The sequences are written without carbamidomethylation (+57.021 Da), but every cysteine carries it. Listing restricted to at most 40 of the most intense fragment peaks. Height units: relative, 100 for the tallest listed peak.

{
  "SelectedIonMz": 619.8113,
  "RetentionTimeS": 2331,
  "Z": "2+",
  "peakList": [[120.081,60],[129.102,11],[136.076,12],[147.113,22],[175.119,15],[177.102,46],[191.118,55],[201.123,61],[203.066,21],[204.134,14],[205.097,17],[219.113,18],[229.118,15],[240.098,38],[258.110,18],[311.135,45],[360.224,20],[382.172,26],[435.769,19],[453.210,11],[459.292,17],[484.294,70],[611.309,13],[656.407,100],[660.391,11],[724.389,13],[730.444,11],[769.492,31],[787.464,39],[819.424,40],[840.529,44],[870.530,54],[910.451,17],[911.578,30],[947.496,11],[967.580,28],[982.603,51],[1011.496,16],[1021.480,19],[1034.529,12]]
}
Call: GFSCGSAIVGGVK
Match probability: 99%
Modifications: only the fixed ones | Chemical formula: C53H87N15O17S | Theoretical neutral mass: 1237.6125 Da | Mass error: -3.6 ppm | Bond coverage: 7 of 12 | Taxon: Bos taurus | Order not shown by the fragments: G1-F2, S6-I8, G10-V12
Peak identities:
- 120.081: imm(F)
- 177.102: a2
- 787.464: y9
- 147.113: y1
- 360.224: y4
- 459.292: y5
- 205.097: b2
- 1034.529: y11
- 730.444: y8
- 947.496: y10
- 129.102: y1-H2O

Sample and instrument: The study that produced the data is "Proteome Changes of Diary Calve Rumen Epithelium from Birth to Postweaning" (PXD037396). Organism: Bos taurus. Conditions of this sample: strain: Holstein; material: rumen epithelium. Proteolytic enzyme: trypsin. Spectra were recorded on Q Exactive HF using HCD fragmentation.